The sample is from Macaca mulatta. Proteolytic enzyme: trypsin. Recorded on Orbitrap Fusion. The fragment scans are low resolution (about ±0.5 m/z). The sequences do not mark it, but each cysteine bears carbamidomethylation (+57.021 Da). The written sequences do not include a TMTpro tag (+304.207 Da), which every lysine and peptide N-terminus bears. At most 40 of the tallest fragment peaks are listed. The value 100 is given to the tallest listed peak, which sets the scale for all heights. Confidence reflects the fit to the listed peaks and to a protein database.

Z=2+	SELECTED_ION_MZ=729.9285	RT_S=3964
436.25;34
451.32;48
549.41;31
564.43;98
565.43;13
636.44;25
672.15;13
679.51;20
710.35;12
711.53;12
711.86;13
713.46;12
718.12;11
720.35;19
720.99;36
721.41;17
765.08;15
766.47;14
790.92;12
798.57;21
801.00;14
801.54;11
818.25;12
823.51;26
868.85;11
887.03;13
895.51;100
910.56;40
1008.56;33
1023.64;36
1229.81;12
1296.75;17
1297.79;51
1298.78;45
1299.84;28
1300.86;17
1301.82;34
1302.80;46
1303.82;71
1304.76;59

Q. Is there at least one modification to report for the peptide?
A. None to report.

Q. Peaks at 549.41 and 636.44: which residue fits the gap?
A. Gap 87.03: serine (S), residue mass 87.03.

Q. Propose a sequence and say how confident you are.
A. MLSGSDIK (secure, 99%)

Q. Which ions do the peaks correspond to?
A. 895.51 = b6 | 564.43 = y2 | 451.32 = y1 | 910.56 = y6 | 720.99 = precursor-H2O++ | 1023.64 = y7 | 436.25 = b1 | 1008.56 = b7 | 549.41 = b2 | 823.51 = y5 | 636.44 = b3 | 679.51 = y3 | 766.47 = y4 | 565.43 = y2 13C

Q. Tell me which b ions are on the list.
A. b1, b2, b3, b6 and b7.

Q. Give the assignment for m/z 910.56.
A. m/z 910.56 is due to y6, that is, the last 6 residues (SGSDIK), charge 1+.